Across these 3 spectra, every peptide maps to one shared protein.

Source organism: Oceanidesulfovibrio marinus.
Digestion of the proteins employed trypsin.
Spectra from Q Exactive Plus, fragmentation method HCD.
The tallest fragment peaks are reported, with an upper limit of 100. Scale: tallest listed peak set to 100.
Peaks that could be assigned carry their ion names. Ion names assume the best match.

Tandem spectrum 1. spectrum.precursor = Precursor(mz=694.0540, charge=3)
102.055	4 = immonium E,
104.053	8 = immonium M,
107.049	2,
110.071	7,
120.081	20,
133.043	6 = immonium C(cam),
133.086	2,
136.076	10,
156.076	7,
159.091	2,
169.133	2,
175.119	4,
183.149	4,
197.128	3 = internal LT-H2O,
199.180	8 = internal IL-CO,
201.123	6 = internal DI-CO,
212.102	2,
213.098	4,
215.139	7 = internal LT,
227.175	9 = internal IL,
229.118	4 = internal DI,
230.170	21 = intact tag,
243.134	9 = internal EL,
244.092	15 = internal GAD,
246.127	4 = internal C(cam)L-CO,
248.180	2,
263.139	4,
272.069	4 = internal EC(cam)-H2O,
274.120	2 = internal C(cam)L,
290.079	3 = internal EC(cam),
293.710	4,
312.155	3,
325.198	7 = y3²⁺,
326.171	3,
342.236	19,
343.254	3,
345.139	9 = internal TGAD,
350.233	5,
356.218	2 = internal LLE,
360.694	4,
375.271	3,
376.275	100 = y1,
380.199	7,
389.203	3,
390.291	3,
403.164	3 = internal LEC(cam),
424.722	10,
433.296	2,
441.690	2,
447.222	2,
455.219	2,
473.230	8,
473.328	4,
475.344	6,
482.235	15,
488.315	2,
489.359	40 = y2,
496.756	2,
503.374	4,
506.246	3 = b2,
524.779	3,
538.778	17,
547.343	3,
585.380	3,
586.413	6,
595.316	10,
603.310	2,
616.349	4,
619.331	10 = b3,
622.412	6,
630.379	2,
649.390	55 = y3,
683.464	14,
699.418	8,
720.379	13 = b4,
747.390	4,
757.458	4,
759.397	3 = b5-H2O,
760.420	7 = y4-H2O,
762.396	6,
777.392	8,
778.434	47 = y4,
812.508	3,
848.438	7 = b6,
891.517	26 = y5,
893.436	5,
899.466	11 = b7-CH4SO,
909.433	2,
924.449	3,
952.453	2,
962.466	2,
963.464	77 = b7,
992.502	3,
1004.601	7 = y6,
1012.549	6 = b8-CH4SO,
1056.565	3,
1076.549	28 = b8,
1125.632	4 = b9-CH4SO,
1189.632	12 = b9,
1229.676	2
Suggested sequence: (tmt)-M(ox)ELTGADILLEC(cam)LK(tmt), 0.99

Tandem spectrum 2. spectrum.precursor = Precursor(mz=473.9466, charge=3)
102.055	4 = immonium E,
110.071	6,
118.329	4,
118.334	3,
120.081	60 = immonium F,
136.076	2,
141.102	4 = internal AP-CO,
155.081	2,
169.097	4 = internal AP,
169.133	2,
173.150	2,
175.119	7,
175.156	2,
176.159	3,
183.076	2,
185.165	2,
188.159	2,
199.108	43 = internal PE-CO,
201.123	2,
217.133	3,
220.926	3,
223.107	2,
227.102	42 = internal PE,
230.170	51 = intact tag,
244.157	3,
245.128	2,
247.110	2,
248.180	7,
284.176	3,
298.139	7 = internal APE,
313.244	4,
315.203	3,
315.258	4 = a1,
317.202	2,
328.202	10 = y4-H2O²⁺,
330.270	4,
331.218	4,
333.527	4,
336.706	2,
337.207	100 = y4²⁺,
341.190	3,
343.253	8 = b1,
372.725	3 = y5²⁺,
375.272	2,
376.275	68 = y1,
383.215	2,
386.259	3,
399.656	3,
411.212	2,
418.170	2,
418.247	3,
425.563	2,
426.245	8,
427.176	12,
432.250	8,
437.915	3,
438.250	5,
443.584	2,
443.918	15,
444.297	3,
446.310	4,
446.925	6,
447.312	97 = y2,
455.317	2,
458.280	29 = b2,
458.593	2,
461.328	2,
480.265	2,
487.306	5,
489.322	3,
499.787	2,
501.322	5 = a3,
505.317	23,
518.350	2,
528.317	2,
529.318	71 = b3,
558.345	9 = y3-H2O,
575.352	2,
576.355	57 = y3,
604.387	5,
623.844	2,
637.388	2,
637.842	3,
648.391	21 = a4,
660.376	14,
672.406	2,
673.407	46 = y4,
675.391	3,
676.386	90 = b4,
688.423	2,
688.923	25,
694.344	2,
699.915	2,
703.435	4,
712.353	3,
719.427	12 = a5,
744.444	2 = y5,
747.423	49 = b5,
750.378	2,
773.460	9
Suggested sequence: (tmt)-LDAFAPEAK(tmt), 0.99

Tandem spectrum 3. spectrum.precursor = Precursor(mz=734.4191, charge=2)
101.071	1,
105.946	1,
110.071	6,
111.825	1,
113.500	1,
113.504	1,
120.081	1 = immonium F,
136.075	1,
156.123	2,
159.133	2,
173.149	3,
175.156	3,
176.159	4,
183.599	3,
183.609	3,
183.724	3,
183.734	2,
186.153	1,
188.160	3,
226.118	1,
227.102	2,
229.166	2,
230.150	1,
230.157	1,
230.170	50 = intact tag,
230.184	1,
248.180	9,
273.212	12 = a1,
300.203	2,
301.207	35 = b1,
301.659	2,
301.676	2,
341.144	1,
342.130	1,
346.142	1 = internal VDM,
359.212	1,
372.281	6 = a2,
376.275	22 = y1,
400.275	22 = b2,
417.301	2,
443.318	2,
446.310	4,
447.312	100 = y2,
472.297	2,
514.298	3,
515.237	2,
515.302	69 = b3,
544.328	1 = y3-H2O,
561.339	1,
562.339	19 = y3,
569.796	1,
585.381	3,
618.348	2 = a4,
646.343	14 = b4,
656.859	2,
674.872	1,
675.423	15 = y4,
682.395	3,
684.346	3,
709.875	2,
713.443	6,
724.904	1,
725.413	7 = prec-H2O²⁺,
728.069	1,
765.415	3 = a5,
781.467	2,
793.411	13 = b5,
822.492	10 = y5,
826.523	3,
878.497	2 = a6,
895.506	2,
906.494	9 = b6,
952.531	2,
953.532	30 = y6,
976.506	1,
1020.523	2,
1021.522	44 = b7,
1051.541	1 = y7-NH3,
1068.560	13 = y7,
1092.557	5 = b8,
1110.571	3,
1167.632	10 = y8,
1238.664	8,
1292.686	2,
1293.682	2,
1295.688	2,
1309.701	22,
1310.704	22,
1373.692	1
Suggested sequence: (tmt)-AVDMFLDAK(tmt), 0.99

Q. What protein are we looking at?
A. Acetolactate synthase (ilvB, A0A6P1ZJL3).

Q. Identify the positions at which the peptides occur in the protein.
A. MELTGADILLECLK (1-14), AVDMFLDAK (195-203), LDAFAPEAK (287-295).

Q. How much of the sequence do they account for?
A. 6% (32 of 571 residues).